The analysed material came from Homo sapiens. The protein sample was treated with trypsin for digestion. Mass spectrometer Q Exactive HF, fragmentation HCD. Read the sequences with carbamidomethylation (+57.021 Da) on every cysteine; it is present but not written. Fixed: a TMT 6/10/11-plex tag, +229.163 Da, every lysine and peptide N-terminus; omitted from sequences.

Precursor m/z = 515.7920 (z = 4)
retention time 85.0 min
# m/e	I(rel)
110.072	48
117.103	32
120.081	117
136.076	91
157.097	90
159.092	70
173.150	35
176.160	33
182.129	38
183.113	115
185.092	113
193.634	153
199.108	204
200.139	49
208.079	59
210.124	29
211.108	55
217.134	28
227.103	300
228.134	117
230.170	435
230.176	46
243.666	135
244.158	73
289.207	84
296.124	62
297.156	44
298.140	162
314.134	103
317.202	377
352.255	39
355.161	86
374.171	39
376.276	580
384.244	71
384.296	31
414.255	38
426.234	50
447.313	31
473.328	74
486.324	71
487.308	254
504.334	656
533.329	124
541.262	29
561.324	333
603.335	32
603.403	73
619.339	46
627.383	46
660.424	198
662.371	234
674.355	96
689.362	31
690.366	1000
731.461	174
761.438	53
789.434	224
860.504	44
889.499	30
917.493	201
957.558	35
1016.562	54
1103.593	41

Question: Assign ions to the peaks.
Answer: 376.276 (y(1) +K) | 504.334 (y(2) +Q) | 603.403 (y(3) +V) | 660.424 (y(4) +G) | 731.461 (y(5) +A) | 860.504 (y(6) +E) | 957.558 (y(7) +P) | 317.202 (b(1) +S) | 414.255 (b(2) +P) | 561.324 (b(3) +F) | 690.366 (b(4) +E) | 789.434 (b(5) +V) | 917.493 (b(6) +Q) | 1016.562 (b(7) +V) | 1103.593 (b(8) +S) | 486.324 (y(2)-H2O) | 487.308 (y(2)-NH3) | 244.158 (y(2)-NH3²⁺) | 289.207 (a(1)) | 533.329 (a(3)) | 662.371 (a(4)) | 761.438 (a(5)) | 889.499 (a(6)) | 157.097 (int GV) | 185.092 (int SP) | 199.108 (int PE-CO) | 200.139 (int VQ-CO) | 227.103 (int PE) | 228.134 (int VQ) | 296.124 (int SPE-H2O) | 298.140 (int PEA) | 314.134 (int SPE) | 355.161 (int PEAG) | 374.171 (int PFE) | 120.081 (imm(F)) | 230.170 (whole tag)

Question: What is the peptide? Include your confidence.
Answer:
1. SPFEVQVSPEAGVQK	very strong, 99%

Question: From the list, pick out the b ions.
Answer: b1, b2, b3, b4, b5, b6, b7 and b8.

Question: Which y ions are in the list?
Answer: y1, y2, y3, y4, y5, y6 and y7.

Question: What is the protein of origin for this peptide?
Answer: Filamin-C (FLNC, Q14315), residues 559 to 573.

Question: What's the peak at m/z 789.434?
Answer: Peak m/z 789.434 -> b(5): the first 5 residues (SPFEV), charge 1+.